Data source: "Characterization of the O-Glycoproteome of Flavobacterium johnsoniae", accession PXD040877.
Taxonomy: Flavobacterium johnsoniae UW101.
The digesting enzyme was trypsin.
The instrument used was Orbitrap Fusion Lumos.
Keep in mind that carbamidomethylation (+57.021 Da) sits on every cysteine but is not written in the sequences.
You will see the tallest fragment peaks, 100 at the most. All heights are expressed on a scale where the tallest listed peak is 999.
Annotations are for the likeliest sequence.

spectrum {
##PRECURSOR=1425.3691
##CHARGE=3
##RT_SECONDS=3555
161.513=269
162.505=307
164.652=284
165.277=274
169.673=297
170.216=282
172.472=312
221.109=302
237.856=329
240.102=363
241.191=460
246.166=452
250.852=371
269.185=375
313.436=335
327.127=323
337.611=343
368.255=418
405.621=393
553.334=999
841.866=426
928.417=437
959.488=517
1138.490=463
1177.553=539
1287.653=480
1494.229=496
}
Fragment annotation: {"241.191": "a2", "269.185": "b2", "368.255": "b3", "553.334": "b5", "959.488": "b8", "1177.553": "y11", "1287.653": "b11", "1494.229": "y29²⁺"}
Candidate: (ac)-ILVNAYNETNIPGYYAIGDVTPGQALAHVASAEGINCVEK
Confidence: low, 40%
Measured neutral mass: 4273.085 Da